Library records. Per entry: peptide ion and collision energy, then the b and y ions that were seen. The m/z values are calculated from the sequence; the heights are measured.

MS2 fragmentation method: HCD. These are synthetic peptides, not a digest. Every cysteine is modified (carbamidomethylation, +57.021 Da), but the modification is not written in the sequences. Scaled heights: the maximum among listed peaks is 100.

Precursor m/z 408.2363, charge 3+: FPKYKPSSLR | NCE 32
175.119 28 y1
245.128 5 b2
280.164 13 y5++
288.203 3 y2
344.211 5 y6++
373.223 2 b3
375.235 10 y3
425.743 6 y7++
462.267 30 y4
489.790 30 y8++
536.287 4 b4
538.317 24 y9++
559.320 100 y5
664.382 2 b5
687.415 24 y6
850.478 37 y7
978.573 5 y8

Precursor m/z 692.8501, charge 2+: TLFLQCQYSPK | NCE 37
147.113 10 y1
215.139 100 b2
244.166 42 y2
331.198 33 y3
362.207 23 b3
475.292 2 b4
494.261 17 y4
622.320 11 y5
782.350 40 y6
910.409 39 y7
1023.493 30 y8
1170.561 29 y9

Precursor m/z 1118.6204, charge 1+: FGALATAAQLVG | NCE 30
205.097 14 b2
276.134 64 b3
389.218 40 b4
416.250 17 y4
460.255 69 b5
561.303 36 b6
632.340 79 b7
703.377 65 b8
831.436 100 b9
944.520 65 b10
1043.588 18 b11